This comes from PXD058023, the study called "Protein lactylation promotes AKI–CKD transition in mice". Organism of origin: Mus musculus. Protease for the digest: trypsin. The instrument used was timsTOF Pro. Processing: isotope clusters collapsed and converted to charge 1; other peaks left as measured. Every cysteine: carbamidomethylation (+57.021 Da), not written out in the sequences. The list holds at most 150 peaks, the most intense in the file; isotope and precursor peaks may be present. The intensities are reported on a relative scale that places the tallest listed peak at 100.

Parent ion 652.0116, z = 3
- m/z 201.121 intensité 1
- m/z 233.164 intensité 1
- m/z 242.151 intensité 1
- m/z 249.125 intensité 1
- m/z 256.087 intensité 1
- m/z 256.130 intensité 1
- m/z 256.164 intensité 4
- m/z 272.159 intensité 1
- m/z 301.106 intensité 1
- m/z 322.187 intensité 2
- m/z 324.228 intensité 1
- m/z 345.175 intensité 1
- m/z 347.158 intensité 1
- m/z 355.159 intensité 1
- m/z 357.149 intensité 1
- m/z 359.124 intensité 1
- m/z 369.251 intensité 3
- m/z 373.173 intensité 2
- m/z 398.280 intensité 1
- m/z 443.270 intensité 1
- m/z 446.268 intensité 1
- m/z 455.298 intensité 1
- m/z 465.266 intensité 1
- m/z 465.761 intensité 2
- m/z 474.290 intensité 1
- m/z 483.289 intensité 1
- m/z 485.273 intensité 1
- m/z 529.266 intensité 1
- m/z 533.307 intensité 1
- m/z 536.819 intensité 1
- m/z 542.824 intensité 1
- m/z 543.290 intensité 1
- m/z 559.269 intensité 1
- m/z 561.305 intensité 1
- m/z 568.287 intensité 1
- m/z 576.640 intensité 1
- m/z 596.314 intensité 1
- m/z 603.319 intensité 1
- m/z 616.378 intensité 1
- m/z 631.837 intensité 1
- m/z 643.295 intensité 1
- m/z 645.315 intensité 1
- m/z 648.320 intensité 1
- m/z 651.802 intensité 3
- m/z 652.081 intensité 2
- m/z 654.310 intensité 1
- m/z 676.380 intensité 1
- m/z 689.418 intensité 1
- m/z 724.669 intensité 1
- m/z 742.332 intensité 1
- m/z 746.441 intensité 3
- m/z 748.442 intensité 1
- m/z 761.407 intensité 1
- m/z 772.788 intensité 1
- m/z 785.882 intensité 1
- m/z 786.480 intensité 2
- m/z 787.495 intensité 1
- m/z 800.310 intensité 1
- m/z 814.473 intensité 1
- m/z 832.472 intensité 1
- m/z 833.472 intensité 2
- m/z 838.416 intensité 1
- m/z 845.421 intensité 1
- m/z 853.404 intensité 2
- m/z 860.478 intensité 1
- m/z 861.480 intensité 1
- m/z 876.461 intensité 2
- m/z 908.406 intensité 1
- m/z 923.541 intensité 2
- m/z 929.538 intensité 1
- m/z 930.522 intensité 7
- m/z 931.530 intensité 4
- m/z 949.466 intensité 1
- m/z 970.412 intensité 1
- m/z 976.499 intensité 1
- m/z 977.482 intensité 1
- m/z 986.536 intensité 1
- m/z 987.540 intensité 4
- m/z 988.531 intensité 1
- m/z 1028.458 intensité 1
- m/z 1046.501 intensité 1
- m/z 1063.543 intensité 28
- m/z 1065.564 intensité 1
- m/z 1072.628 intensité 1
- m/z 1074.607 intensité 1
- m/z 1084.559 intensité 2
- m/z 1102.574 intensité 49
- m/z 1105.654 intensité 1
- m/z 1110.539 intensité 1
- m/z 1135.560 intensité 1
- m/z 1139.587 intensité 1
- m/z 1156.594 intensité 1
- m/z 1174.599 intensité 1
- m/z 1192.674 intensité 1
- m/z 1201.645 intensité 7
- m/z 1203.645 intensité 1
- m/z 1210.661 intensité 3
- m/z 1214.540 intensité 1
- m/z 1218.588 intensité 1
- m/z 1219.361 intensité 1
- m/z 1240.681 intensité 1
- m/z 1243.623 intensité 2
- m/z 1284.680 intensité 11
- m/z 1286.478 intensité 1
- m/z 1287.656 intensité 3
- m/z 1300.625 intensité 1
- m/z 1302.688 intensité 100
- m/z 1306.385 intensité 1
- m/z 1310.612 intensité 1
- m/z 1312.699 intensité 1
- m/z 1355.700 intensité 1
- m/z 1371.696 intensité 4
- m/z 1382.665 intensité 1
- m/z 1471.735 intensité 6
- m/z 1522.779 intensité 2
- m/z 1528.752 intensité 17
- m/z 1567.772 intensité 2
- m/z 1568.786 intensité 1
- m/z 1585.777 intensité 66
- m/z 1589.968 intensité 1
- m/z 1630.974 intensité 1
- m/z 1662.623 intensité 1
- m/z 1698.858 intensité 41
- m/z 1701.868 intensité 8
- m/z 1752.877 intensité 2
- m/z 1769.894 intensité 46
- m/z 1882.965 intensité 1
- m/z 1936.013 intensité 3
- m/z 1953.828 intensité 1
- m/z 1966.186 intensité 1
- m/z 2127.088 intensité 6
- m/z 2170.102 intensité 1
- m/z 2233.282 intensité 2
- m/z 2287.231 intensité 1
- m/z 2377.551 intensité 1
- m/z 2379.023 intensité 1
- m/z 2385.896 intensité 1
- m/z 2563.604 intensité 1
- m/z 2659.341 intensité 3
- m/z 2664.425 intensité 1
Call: ALALGGTCTGEHGIGLGK[hydroxyisobutyryl]R
Probability correct: 85%
Precursor error: +1.4 ppm
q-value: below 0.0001
Taxon: Mus musculus
Observed mass: 1953.013 Da
Matched peaks:
242.151 internal ALG
256.164 b3
272.159 internal GK[hydroxyisobutyryl]
369.251 b4
446.268 y3
455.298 a6
483.289 b6
616.378 y5
786.480 y7
845.421 b9
876.461 y17-H2O²⁺
923.541 y8
1210.661 y11
1471.735 y13
1528.752 y14
1567.772 y15-H2O
1568.786 y15-H2O M+1
1585.777 y15
1698.858 y16
1752.877 y17-NH3
1769.894 y17
1882.965 y18